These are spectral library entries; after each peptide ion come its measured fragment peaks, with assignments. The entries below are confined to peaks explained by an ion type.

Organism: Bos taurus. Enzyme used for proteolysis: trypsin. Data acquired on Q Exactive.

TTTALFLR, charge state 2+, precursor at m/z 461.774
> 120.0815, 18 = imm(F)
> 145.0979, 63 = int(TA-CO)
> 155.0823, 26 = int(TA-H2O)
> 158.0931, 18 = y1-NH3
> 173.0929, 63 = int(TA)
> 175.1086, 461 = a2
> 175.1198, 141 = y1
> 185.0930, 218 = b2-H2O
> 203.1036, 257 = b2
> 233.1659, 22 = int(LF-CO)
> 261.1610, 31 = int(LF)
> 268.1667, 17 = int(TAL-H2O)
> 271.1776, 39 = y2-NH3
> 286.1410, 116 = b3-H2O
> 286.1773, 37 = int(TAL)
> 288.2043, 67 = y2
> 332.1981, 14 = int(ALF)
> 351.7200, 57 = y6-H2O^2+
> 357.1784, 39 = b4-H2O
> 418.2466, 47 = y3-NH3
> 433.2465, 17 = int(TALF)
> 435.2733, 270 = y3
> 548.3578, 390 = y4
> 619.3953, 446 = y5
> 702.4326, 31 = y6-H2O
> 720.4432, 999 = y6
> 821.4913, 79 = y7
Confidence: 99%

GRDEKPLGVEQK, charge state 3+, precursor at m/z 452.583
> 129.1029, 999 = y1-H2O
> 130.0869, 205 = y1-NH3
> 147.1135, 257 = y1
> 257.1621, 87 = y2-H2O
> 258.1457, 136 = y2-NH3
> 275.1722, 130 = y2
> 329.1580, 244 = b3
> 342.1786, 129 = b6^2+
> 385.7258, 117 = y7^2+
> 386.2049, 39 = y3-H2O
> 404.2155, 79 = y3
> 430.2067, 73 = a4
> 458.2013, 261 = b4
> 560.3057, 399 = y5
> 586.2963, 552 = b5
> 673.3898, 183 = y6
> 770.4413, 148 = y7
Confidence: 99%